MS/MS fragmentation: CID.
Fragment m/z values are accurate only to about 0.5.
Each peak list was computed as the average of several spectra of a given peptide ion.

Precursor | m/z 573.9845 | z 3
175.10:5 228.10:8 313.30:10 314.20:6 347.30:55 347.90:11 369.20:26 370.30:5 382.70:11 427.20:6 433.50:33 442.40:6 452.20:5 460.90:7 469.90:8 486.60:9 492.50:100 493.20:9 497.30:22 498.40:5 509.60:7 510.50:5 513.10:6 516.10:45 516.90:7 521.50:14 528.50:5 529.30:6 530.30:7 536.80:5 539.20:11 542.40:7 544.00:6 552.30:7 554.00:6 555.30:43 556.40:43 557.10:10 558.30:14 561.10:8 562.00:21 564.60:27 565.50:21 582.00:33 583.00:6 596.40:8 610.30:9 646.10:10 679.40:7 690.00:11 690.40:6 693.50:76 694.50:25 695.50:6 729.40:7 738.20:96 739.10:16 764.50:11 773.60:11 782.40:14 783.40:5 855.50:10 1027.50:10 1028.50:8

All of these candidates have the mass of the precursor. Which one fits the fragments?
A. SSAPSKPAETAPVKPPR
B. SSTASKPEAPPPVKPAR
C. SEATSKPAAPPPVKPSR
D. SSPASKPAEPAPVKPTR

The answer is SSAPSKPAETAPVKPPR, option A. Matches among the b and y ions: 16 for A, 7 for B, 3 for C and 10 for D.

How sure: secure
Annotated peaks:
369.20 y3
497.30 y4
596.40 y5
693.50 y6
347.30 y6(2+)
764.50 y7
433.50 y8(2+)
582.00 y11(2+)
646.10 y12(2+)
738.20 y14(2+)
492.50 y14(3+)
558.30 b6
855.50 b9
1027.50 b11
228.10 b3-18
530.30 a6
516.10 y15(3+) or b16(3+)
773.60 y15(2+) or b16(2+)
370.30 y3 M+1
498.40 y4 M+1
694.50 y6 M+1
1028.50 b11 M+1